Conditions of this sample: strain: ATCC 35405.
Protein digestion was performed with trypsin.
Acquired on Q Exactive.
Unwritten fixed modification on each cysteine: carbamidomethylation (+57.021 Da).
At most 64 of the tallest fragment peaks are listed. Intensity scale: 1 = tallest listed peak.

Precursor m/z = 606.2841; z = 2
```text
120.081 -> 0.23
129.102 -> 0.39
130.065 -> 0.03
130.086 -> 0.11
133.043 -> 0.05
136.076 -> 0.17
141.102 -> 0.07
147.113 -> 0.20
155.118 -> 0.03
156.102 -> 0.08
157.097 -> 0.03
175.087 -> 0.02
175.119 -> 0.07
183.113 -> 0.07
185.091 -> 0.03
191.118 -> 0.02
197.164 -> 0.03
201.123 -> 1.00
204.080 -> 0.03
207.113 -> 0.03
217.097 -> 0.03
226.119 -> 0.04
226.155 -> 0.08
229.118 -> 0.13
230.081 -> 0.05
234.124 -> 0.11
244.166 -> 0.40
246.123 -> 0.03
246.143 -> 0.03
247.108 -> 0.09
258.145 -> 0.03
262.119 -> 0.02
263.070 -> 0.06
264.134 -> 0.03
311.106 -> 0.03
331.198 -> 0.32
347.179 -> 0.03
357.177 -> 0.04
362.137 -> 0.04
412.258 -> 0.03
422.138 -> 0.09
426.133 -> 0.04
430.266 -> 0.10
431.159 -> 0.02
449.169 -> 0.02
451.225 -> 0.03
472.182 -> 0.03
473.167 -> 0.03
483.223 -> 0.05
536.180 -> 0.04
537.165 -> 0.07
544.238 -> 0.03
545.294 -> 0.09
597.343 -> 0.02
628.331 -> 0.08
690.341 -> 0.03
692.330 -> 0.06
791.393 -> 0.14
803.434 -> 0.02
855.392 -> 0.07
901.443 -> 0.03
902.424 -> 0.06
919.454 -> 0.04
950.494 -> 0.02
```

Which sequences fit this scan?
- DIQYM(ox)DVSPK | high, 99%

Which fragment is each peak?
mz,ion
201.123,a2
244.166,y2
129.102,y1-18
331.198,y3
147.113,y1
136.076,immonium Y
791.393,y7-64
229.118,b2
130.086,y1-17
430.266,y4
545.294,y5
226.155,y2-18
628.331,y6-64
855.392,y7
692.330,y6
263.070,internal M(ox)D
483.223,y8-18^2
362.137,internal M(ox)DV
357.177,b3
919.454,y8-64
426.133,internal YM(ox)D
157.097,internal SP-28
185.091,internal SP
311.106,internal YM(ox)
412.258,y4-18
449.169,internal M(ox)DVS